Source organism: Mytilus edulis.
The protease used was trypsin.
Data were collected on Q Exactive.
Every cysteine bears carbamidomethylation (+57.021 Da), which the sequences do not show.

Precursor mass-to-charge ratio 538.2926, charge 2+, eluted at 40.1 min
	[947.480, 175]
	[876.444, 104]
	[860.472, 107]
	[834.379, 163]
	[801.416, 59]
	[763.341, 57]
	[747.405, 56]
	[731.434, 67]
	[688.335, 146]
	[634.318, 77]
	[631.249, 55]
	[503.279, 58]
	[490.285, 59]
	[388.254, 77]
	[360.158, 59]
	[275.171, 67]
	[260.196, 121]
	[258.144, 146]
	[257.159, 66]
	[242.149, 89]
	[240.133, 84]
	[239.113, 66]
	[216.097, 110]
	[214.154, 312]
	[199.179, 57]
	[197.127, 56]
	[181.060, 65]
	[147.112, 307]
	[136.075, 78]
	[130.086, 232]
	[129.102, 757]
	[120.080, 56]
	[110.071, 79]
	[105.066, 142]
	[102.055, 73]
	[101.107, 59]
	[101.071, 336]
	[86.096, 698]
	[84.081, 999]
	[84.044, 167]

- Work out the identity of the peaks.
  147.112 [y1], 275.171 [y2], 388.254 [y3], 503.279 [y4], 634.318 [y5], 747.405 [y6], 876.444 [y7], 947.480 [y8], 688.335 [b6], 801.416 [b7], 129.102 [y1-H2O], 130.086 [y1-NH3], 257.159 [y2-H2O], 258.144 [y2-NH3], 101.107 [a1], 360.158 [internal IMD], 84.044 [Imm-E-H2O], 84.081 [Imm-K-NH3], 86.096 [Imm-L/I], 101.071 [Imm-Q], 102.055 [Imm-E]

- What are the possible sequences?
  KAEIMDLQK
Confidence: 0.99

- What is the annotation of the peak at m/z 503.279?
  The annotation at m/z 503.279 is y4, which stands for the last 4 residues (DLQK), charge 1+.

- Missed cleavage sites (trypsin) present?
  1, on the C-terminal side of K1.